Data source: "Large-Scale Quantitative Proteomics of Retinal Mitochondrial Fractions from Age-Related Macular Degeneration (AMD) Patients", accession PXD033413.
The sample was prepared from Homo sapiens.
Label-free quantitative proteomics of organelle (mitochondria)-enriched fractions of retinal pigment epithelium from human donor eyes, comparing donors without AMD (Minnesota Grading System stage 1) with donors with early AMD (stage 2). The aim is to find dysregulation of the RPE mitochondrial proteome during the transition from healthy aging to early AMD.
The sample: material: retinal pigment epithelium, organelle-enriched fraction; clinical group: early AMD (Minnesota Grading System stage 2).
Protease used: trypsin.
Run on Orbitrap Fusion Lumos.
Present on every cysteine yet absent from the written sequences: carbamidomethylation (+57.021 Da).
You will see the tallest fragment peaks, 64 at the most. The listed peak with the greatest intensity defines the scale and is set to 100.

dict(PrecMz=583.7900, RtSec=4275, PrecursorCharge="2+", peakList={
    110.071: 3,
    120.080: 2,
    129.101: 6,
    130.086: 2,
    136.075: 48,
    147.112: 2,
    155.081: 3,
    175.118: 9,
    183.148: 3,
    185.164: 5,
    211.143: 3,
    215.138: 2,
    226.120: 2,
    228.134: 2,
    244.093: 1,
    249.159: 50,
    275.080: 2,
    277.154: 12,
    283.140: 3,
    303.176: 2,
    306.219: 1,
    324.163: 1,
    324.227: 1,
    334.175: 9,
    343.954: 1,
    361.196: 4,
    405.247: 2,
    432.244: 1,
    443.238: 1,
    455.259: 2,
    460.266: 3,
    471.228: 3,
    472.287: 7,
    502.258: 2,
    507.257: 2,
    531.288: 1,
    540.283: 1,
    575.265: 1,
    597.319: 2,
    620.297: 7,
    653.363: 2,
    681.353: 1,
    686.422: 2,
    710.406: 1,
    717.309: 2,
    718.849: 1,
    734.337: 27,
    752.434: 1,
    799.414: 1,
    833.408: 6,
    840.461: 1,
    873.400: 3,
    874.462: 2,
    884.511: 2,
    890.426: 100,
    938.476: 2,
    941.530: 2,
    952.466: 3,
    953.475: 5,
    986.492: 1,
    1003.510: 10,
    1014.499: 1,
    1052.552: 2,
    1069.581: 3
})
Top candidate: YLGVNCVWR
Confidence: almost certain
PTMs: only the fixed ones
Monoisotopic mass: 1165.5702 Da
Precursor mass error: -4.1 ppm
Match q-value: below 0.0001
Taxon: Homo sapiens
Order not shown by the fragments: none
Peaks accounted for:
- 136.08: Imm-Y
- 175.12: y1
- 249.16: a2
- 275.08: internal-NC
- 277.15: b2
- 334.18: b3
- 361.20: y2
- 443.24: y3-NH3
- 460.27: y3
- 502.26: y8++
- 620.30: y4
- 717.31: y5-NH3
- 734.34: y5
- 833.41: y6
- 873.40: y7-NH3
- 890.43: y7
- 986.49: y8-NH3
- 1003.51: y8